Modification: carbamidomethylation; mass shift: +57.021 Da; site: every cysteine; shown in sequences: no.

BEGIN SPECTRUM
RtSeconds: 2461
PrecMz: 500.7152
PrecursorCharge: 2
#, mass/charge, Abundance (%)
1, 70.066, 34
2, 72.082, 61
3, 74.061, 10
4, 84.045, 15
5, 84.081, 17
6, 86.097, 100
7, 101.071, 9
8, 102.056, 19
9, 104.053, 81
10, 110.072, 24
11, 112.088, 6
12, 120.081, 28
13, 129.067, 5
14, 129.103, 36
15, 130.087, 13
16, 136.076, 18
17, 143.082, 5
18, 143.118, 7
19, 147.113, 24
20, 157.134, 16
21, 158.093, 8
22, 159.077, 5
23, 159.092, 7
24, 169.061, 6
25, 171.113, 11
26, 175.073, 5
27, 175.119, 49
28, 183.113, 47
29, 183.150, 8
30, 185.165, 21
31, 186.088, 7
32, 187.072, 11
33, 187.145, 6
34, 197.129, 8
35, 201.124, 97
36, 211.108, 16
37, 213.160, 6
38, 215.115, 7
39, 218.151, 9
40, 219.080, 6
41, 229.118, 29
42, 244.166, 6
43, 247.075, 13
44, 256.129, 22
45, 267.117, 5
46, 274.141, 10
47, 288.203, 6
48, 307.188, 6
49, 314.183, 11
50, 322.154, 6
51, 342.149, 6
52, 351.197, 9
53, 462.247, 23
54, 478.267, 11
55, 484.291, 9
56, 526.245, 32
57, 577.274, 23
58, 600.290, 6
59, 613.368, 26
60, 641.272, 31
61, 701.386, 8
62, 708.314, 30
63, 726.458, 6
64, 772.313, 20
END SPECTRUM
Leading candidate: EVMDGFM[Oxidation]R
Conf.: secure
Alternatives: -
Intensity explained: 48% | Bonds covered: 5 of 7 | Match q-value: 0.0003 | Protein match: Geranylgeranyl diphosphate reductase, chloroplastic (GGR, D7FRX5) | Organism: Ectocarpus siliculosus
Peaks accounted for: 72.082 V immonium; 84.045 E-H2O immonium; 102.056 a(1); 104.053 M immonium; 112.088 R-NH3 immonium; 120.081 F immonium; 158.093 y(1)-NH3; 175.119 y(1); 201.124 a(2); 211.108 b(2)-H2O; 229.118 b(2); 322.154 y(2); 342.149 b(3)-H2O; 462.247 y(4)-CH4SO; 526.245 y(4); 577.274 y(5)-CH4SO; 641.272 y(5); 708.314 y(6)-CH4SO; 772.313 y(6)

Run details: This sample is of Ectocarpus siliculosus origin. Protein digestion was performed with trypsin. Precursors were fragmented using HCD; instrument: Q Exactive HF-X.